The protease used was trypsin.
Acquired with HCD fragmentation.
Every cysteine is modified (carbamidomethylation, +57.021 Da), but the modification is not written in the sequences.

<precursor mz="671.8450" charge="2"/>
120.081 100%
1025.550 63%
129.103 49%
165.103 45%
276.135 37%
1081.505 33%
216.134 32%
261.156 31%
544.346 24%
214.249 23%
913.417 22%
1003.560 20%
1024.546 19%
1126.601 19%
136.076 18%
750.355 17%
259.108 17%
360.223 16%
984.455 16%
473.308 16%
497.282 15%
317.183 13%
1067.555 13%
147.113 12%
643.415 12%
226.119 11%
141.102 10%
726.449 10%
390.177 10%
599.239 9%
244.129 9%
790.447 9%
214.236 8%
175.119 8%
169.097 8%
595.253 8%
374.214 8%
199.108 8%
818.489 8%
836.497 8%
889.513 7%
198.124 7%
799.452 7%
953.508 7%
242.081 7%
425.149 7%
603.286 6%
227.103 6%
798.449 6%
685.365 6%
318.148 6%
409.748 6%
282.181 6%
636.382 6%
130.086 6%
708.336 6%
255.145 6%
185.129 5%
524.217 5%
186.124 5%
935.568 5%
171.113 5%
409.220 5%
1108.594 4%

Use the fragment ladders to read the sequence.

The precursor appears at m/z 671.8450 with charge 2+; its neutral mass is 1341.675 Da.

y series, read from the C-terminus, beginning at water plus a proton (19.018):
y1 147.113: +128.095 = K
y2 261.156: +114.043 = N
y3 360.223: +99.067 = V
y4 473.308: +113.085 = L/I
y5 544.346: +71.038 = A
y6 643.415: +99.069 = V
y7 790.447: +147.032 = M(+15.99)
y8 953.508: +163.061 = Y
y9 1067.555: +114.047 = N
From the last y ion to the whole peptide (MH+): 275.13 = a gap that could be F + Q, or K + M(+15.99)

b series read N-terminus first; origin at a proton (1.007):
b2 276.135: +275.128 = a gap that could be F + Q, or K + M(+15.99)
b3 390.177: +114.042 = N

Sequence with mass gaps: [gap 275.128]NYM[Oxidation]VALVNK. L stands for leucine or isoleucine, which have the same mass.

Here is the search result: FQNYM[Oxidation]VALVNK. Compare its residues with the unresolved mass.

275.128 = FQ (calculated 275.127)
Whole peptide: calculated 1341.675 Da, measured 1341.675.

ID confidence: high, 99%
Assigned peaks: 120.081 [immonium F]; 129.103 [y1-18]; 130.086 [y1-17]; 136.076 [immonium Y]; 147.113 [y1]; 244.129 [y2-17]; 259.108 [b2-17]; 261.156 [y2]; 276.135 [b2]; 318.148 [int(M[Oxidation]VA)]; 360.223 [y3]; 390.177 [b3]; 425.149 [int(NYM[Oxidation])]; 473.308 [y4]; 524.217 [int(NYM[Oxidation]V)]; 544.346 [y5]; 643.415 [y6]; 726.449 [y7-64]; 790.447 [y7]; 889.513 [y8-64]; 953.508 [y8]; 1003.560 [y9-64]; 1067.555 [y9]
Probable second peptide in the scan: KVTHAVVTVPAYFNDAQR (3+), giving 175.119 [y1]; 374.214 [y3]; 603.286 [y5]; 636.382 [b6]; 750.355 [y6]; 836.497 [b8]; 913.417 [y7]; 935.568 [b9]; 984.455 [y8]; 1081.505 [y9]